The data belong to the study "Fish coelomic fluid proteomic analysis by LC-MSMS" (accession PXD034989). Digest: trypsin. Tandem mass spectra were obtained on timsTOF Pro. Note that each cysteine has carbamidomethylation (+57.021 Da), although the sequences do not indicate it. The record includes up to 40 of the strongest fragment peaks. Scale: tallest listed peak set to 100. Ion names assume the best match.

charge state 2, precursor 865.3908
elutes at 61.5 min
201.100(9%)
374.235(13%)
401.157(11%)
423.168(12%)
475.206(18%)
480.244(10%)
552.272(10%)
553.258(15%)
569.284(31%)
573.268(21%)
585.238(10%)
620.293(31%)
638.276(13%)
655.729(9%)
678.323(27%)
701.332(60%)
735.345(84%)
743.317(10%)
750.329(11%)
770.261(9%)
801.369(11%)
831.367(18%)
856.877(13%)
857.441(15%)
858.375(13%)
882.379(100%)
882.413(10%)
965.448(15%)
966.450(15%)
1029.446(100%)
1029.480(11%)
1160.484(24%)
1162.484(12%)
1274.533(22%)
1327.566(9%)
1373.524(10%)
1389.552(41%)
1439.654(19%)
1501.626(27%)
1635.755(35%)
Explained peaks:
374.235 → y3 +NIK
678.323 → y6 +GSC
735.345 → y7 +G
882.379 → y8 +M(ox)
1029.446 → y9 +F
1160.484 → y10 +M
1274.533 → y11 +N
1389.552 → y12 +D
801.369 → y14(2+) +VL
701.332 → b7
965.448 → y9-CH4SO
743.317 → y13-NH3(2+)
552.272 → b6-H2O
553.258 → b6-NH3
831.367 → b8-NH3
856.877 → parent-NH3(2+)
966.450 → y9-CH4SO+i
Proposed peptide: GAVLDNMFM(ox)GGSCNIK (99%)
PTMs: oxidation on M9 | Elemental formula: C71H116N20O24S3 | Error: +2.1 ppm | Bonds covered: 9 of 15 | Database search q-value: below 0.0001 | Protein match: Complement component 6, duplicate 2 (LOC116034818, A0A8D0DE00) | Measured neutral mass: 1728.767 Da | Residues the ladder does not order: G1-A2, V3-L4, G11-C13, N14-K16